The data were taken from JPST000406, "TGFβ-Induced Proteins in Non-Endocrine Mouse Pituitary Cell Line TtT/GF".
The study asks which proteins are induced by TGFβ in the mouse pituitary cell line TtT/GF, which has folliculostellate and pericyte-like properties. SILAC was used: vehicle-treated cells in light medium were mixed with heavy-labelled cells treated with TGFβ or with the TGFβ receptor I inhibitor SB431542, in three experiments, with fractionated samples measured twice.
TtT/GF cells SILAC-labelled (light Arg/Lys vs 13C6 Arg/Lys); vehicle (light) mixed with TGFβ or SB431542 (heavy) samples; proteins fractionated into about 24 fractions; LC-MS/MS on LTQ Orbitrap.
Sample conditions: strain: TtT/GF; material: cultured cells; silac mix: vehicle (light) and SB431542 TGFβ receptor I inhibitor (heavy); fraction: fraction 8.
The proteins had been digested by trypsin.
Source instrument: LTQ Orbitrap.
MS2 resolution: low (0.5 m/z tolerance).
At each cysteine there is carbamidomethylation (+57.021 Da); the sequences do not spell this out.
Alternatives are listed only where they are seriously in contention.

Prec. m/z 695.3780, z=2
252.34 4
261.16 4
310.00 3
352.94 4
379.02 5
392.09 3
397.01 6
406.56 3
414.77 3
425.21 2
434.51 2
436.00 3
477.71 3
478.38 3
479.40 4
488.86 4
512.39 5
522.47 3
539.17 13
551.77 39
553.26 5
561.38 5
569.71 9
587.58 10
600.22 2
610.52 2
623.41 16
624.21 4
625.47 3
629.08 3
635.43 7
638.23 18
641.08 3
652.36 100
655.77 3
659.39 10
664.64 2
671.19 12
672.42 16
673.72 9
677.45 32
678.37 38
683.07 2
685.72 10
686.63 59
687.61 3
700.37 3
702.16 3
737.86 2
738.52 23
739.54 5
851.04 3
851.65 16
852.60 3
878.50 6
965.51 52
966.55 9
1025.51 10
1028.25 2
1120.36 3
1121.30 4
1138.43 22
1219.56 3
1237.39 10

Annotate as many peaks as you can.
ion	m/z
y2 +VK(+6)	252.34
y4 +FI	512.39
y6 +PE	738.52
y7 +L	851.65
y8 +N	965.51
y9^2 +H	551.77
y10^2 +A	587.58
y11^2 +T	638.23
b4	425.21
b5 +N	539.17
b6 +L	652.36
b8 +PE	878.50
b9 +F	1025.51
b10 +I	1138.43
y5-H2O	623.41
b6-NH3	635.43
b11-H2O	1219.56
parent-H2O^2	686.63
y5-H2O M+1	624.21
y6 M+1	739.54
y7 M+1	852.60
y8 M+1	966.55

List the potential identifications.
DTAHNLPEFIVK(+6) (prob. 0.99)

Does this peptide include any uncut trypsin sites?
None were missed.